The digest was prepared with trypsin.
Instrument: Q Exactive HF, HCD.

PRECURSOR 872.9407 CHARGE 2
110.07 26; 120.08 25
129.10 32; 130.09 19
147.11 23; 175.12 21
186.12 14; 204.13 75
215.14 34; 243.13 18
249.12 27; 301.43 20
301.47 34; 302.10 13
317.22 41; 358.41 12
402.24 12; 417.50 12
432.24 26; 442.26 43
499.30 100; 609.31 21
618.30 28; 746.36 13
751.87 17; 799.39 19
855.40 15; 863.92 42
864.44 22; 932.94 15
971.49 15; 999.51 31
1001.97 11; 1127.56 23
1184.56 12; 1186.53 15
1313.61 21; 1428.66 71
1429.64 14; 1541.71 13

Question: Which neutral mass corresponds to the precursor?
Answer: 1743.867 Da, where the mass equals 2 times (m/z − 1.00728).

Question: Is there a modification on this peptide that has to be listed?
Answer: No modifications to list.

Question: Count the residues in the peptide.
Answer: 16 residues.

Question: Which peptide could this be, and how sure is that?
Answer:
- EILGDRDSIQGEDLGK, probability 0.99

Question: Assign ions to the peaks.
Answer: y2 204.13, b13 1428.66, y3 317.22, a2 215.14, y1-H2O 129.10, b9 999.51, y6 618.30, y4 432.24, b10 1127.56, y1 147.11, b12 1313.61, y11^2+ 609.31, y1-NH3 130.09, b7 799.39, b2 243.13, y14^2+ 751.87, y2-H2O 186.12, internal GED 302.10, y7 746.36

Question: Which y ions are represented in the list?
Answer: y1, y2, y3, y4, y6, y7, y11 and y14.

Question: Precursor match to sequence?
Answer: +1.7 ppm, based on a calculated m/z of 872.9392.

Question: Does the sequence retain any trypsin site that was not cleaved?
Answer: It contains 1, located after R6.